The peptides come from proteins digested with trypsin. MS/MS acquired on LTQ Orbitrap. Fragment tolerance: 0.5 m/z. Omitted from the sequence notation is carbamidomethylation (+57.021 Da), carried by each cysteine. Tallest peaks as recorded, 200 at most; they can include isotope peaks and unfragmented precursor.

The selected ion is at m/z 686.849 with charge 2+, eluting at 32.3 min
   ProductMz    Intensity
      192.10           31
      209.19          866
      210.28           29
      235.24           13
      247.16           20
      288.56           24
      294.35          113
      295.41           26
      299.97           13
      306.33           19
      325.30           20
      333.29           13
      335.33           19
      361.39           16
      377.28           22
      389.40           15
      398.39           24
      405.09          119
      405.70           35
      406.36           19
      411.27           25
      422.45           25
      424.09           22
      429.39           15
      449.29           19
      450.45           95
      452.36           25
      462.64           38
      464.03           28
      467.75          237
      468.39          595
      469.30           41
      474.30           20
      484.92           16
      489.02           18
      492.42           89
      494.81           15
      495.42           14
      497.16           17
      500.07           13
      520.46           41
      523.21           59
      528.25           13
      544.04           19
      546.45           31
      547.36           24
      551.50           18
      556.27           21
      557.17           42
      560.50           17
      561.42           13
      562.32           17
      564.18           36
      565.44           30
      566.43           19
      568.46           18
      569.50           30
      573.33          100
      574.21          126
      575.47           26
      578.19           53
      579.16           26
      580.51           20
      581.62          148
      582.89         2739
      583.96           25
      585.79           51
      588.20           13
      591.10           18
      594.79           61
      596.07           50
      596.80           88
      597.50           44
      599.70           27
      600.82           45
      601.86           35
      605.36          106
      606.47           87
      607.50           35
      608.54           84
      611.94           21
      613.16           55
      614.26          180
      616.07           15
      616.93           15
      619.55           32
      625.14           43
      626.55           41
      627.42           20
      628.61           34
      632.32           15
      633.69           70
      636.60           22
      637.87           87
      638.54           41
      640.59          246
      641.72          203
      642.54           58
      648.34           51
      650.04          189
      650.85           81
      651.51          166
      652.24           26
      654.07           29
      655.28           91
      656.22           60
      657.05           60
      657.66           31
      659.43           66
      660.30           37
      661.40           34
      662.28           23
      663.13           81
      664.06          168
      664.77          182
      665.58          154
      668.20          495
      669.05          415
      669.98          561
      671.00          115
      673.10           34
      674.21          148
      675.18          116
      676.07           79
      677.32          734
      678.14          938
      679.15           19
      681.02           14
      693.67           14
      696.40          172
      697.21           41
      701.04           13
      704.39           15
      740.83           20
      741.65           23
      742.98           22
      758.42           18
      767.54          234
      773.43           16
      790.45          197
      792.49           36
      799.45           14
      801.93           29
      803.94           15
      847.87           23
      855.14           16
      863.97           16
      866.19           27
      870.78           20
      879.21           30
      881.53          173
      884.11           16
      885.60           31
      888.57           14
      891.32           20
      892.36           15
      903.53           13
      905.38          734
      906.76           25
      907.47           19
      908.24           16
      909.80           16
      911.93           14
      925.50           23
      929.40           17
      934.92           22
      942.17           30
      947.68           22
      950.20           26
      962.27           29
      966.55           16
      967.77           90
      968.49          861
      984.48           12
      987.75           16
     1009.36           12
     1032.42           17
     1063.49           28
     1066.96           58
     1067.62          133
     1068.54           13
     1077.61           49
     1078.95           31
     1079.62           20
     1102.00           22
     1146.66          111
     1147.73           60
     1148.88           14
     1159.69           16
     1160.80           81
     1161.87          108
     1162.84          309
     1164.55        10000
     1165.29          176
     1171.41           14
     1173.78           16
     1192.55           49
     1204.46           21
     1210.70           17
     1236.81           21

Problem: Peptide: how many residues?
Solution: Peptide length = 13 residues.

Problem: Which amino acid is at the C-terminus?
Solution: Arginine, i.e. R.

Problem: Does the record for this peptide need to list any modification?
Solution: Yes, it is modified: a heavy SILAC label on R13.

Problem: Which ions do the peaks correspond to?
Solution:
m/z 1164.55: y11
m/z 582.89: y11^2+
m/z 678.14: precursor-H2O^2+
m/z 209.19: b2
m/z 968.49: y9
m/z 677.32: b7
m/z 905.38: b9
m/z 468.39: y4
m/z 767.54: y7
m/z 469.30: y4 isotope

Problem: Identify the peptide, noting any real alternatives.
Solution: AHPVSNAIDGTER[+6.0201] [99%]

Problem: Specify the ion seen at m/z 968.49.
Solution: That's y9 at m/z 968.49, in other words the last 9 residues (SNAIDGTER), charge 1+.